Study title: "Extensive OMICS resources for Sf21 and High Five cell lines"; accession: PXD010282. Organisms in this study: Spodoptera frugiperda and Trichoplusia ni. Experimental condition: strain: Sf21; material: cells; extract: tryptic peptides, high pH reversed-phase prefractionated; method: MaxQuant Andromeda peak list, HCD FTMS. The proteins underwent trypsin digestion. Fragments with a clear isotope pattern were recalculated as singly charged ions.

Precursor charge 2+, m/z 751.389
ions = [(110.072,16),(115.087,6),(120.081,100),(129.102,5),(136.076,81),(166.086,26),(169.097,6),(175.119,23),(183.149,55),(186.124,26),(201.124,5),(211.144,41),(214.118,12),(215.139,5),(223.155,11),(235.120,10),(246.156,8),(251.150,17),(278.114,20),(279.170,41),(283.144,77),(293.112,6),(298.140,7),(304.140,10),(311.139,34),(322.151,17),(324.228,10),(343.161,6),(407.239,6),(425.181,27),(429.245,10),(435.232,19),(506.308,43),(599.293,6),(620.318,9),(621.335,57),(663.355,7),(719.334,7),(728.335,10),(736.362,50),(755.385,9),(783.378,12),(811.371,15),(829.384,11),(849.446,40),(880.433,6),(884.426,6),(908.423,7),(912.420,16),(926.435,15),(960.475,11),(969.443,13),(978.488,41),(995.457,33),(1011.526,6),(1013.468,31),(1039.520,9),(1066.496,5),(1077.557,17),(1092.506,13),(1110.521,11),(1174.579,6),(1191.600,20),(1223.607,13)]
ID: SPHIGQYETPILF
Confidence: confident
Modifications: none
Chemical formula: C71H104N16O20
Explained intensity: 37%
Cleavages seen: 9 of 12
Observed mass: 1500.763 Da
Cleavage: one end was not made by the enzyme
Fragment matches: 110.072: immonium H | 120.081: immonium F | 136.076: immonium Y | 166.086: y1 | 279.170: y2 | 304.140: b3-H2O | 322.151: b3 | 324.228: PIL internal | 407.239: a4 | 435.232: b4 | 620.318: b6 | 755.385: a7 | 783.378: b7 | 884.426: a8 | 912.420: b8 | 995.457: b9-H2O | 1013.468: b9 | 1092.506: b10-H2O | 1110.521: b10 | 1223.607: b11